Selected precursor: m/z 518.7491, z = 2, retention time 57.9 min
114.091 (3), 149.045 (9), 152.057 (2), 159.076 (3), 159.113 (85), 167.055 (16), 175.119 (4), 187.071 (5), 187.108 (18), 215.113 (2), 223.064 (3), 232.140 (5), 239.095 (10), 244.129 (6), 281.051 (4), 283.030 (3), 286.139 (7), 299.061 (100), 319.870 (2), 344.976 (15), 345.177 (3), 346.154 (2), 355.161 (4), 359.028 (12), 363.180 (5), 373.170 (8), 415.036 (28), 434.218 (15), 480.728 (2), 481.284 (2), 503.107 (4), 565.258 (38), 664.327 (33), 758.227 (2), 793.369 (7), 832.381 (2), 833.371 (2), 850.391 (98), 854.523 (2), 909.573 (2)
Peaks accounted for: {"y1 +R": 175.119, "y2 +G": 232.140, "y3 +M": 363.180, "y4 +A": 434.218, "y5 +M": 565.258, "y6 +V": 664.327, "y7 +E": 793.369, "y8 +G": 850.391, "b2 +SV": 187.108, "b3 +G": 244.129, "b4 +E": 373.170, "y2-NH3": 215.113, "y3-NH3": 346.154, "y8-H2O": 832.381, "y8-NH3": 833.371, "b4-H2O": 355.161, "a2": 159.113, "a4": 345.177, "int GE-CO": 159.076, "int GE": 187.071, "int VGE": 286.139}
Proposed sequence: SVGEVMAMGR
Certainty: confident
Mods: none
Chemical formula: C41H73N13O14S2
Calculated mass: 1035.4841 Da
Error: -0.5 ppm
Intensity explained: 62%
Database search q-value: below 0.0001
Order not fixed by the main ion series: S1-V2

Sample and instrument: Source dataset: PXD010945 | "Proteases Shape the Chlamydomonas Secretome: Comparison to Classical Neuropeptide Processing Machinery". Taxon: Chlamydomonas reinhardtii. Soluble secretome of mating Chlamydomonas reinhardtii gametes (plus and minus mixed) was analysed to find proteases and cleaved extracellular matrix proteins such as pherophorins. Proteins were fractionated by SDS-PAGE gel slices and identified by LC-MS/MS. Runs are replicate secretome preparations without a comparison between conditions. Recorded for this sample: material: soluble secretome of mating gametes; extract: SDS-PAGE gel slice, tryptic digest. Proteins were proteolysed with trypsin. Spectra were acquired on Orbitrap Fusion.